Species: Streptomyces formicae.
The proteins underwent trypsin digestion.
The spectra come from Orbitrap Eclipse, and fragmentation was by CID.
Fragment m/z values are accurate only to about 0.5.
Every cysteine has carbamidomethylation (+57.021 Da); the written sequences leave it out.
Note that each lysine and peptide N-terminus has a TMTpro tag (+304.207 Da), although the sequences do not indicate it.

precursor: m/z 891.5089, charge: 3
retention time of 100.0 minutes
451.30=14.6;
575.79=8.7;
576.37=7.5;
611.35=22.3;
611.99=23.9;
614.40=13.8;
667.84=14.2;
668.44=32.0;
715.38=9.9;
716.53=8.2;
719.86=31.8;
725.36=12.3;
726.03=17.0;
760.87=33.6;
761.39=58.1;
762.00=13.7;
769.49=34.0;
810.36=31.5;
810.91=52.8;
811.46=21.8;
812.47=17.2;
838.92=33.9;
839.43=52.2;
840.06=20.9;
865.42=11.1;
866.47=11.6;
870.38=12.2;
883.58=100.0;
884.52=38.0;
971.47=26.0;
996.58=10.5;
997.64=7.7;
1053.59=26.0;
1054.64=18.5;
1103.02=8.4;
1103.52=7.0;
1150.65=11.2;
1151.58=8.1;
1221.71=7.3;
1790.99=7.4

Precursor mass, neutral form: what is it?
The calculation (m/z − 1.00728) × 3 returns 2671.505 Da.

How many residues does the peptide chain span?
Peptide length = 21 residues.

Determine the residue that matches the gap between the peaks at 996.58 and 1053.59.
Difference 57.01, in line with glycine (G) (residue mass 57.02).

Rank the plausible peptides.
LTGGFGVDVAIDAVGIPATYK
ID confidence: secure
Competing matches: nothing close

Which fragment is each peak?
y5 = 883.58, b13^2 = 761.39, b14^2 = 810.91, b15^2 = 839.43, y5 M+1 = 884.52, y4-NH3 = 769.49, y7 = 1053.59, b10^2 = 611.35, y7 M+1 = 1054.64, y1 = 451.30, b11^2 = 667.84, y2 = 614.40, b12^2 = 725.36, y5-NH3 = 866.47, b9 = 1150.65, y5-H2O = 865.42, y6 = 996.58, y3 = 715.38, b9^2 = 575.79, b20-H2O^2 or b20-NH3^2 = 1103.02, b9 M+1 = 1151.58, y6 M+1 = 997.64, b3 = 576.37, b10 = 1221.71

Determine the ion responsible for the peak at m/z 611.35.
The m/z 611.35 peak is b10^2, meaning the first 10 residues (LTGGFGVDVA), charge 2+.

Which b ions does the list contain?
b3, b9, b10, b11, b12, b13, b14 and b15.

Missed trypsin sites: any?
Missed sites: 0.